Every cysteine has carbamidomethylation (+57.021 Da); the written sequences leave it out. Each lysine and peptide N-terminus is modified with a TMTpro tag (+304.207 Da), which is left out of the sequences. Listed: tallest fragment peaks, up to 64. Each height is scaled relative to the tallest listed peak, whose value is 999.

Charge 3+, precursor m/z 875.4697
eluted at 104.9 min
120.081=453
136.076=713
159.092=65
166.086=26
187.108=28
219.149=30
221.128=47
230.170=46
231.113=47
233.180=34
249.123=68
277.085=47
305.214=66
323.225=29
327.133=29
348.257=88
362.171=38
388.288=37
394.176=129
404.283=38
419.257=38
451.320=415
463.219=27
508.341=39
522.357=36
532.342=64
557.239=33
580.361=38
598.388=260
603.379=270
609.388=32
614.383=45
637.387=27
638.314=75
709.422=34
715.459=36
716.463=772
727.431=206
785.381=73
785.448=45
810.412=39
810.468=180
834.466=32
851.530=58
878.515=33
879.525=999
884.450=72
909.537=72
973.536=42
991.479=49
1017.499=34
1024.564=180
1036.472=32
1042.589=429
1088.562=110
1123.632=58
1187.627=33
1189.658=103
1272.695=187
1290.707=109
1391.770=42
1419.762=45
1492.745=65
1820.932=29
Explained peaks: 120.081 = immonium F | 136.076 = immonium Y | 221.128 = int. FT-28 | 231.113 = int. FT-18 | 249.123 = int. FT | 277.085 = int. M[Oxidation]E | 305.214 = cleaved tag | 327.133 = int. YY | 362.171 = int. FVD | 419.257 = b1 | 451.320 = y1 | 463.219 = int. TFVD | 532.342 = b2 | 598.388 = y2 | 603.379 = b3 | 709.422 = y3-18 | 716.463 = b4 | 727.431 = y3 | 810.468 = y4-64 | 851.530 = a5 | 879.525 = b5 | 909.537 = y5-64 | 973.536 = y5 | 1024.564 = y6-64 | 1042.589 = b6 | 1088.562 = y6 | 1123.632 = y7-64 | 1187.627 = y7 | 1189.658 = b7 | 1272.695 = b8-18 | 1290.707 = b8 | 1419.762 = b9-18
Possible identities:
* NLALYYFTFVDVM[Oxidation]EFK	confident, 99%
Modifications: oxidation on M13 | Calculated monoisotopic mass: 2623.3893 Da | Mass error: -0.8 ppm | Share of listed intensity explained: 81% | Source protein: Nck-associated protein 1 (Nckap1, P55161) | Taxon: Rattus norvegicus | Measured neutral mass: 2623.387 Da | Order not shown by the fragments: V12-M13

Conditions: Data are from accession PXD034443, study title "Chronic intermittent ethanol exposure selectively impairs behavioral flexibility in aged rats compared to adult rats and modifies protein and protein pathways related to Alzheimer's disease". Organism(s): Rattus norvegicus. Sample conditions: material: hippocampus; time: aged (70 weeks old at start); tmt mix: ethanol gavage and water gavage rats; fraction: 18. The sample was digested using trypsin. Instrument: Q Exactive HF.